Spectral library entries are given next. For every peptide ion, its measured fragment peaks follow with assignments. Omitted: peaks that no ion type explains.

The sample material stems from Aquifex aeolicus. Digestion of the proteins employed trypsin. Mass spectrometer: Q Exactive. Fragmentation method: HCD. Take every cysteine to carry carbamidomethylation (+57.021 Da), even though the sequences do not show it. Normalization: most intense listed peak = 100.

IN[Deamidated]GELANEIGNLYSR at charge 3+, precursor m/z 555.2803
175.12  18% y1+; 201.12  9% a2+; 244.09  10% int(NE); 262.15  11% y2+;
302.10  9% int(N[Deamidated]GE); 415.18  14% b4+; 425.22  35% y3+; 538.30  20% y4+;
652.35  17% y5+; 692.34  19% y6-NH3+; 709.36  100% y6+; 713.35  13% b7+;
822.45  20% y7+; 825.37  11% b8-NH3+; 842.39  27% b8+
P(correct): 0.95

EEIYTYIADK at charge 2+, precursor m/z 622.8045
231.10  42% a2+; 241.08  29% b2-H2O+; 259.09  76% b2+; 333.18  62% y3+;
372.18  23% b3+; 446.26  35% y4+; 609.32  53% y5+; 710.37  74% y6+;
873.43  100% y7+; 986.52  26% y8+
P(correct): 0.99

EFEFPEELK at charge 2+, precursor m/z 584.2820
249.12  93% a2+; 259.11  31% b2-H2O+; 260.20  13% y2+; 277.12  15% b2+;
308.17  13% y5++; 356.15  24% int(PEE); 371.23  8% y3-H2O+; 388.15  16% b3-H2O+;
469.23  14% int(PEEL); 503.21  10% int(EFPE); 518.28  9% y4+; 615.33  100% y5+;
762.40  29% y6+; 873.43  12% y7-H2O+; 891.44  18% y7+
P(correct): 0.99